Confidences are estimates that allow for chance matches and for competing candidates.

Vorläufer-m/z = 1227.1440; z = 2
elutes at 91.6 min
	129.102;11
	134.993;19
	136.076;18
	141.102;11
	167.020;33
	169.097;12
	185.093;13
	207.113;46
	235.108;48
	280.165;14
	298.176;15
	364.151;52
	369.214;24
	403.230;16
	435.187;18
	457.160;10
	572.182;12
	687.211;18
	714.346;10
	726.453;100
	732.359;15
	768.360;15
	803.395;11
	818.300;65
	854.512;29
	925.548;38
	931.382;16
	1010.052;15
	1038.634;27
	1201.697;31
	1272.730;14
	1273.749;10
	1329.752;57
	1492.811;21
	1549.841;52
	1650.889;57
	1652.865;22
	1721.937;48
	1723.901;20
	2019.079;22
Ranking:
1. AYEAPSLATGYGAYLAQPLLREV (confidence 99%)
Mods: none
Precursor error: +3.9 ppm
Bonds covered: 15 of 22
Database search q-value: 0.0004
Species: Homo sapiens
Residues whose order the peaks leave open: A1-Y2, P5-L7, P18-L20, R21-V23
Peaks accounted for: 136.076 (imm(Y)); 141.102 (AP-CO internal); 169.097 (AP internal); 185.093 (PS internal); 207.113 (a2+); 235.108 (b2+); 280.165 (PSL-H2O internal); 298.176 (PSL internal); 364.151 (b3+); 369.214 (APSL internal); 403.230 (y3+); 435.187 (b4+); 714.346 (b7-H2O+); 726.453 (y6+); 732.359 (b7+); 803.395 (b8+); 854.512 (y7+); 925.548 (y8+); 1010.052 (y19++); 1038.634 (y9+); 1201.697 (y10+); 1272.730 (y11+); 1329.752 (y12+); 1492.811 (y13+); 1549.841 (y14+); 1650.889 (y15+); 1721.937 (y16+); 2019.079 (y19+)

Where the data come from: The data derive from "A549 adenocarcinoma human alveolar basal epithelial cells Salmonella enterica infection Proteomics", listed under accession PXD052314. Organisms in this study: Escherichia coli and Homo sapiens. Experimental condition: strain: A549; material: cells. The peptides were analyzed without enzymatic digestion. Peptides were fragmented with HCD and the spectra were recorded on Orbitrap Exploris 480.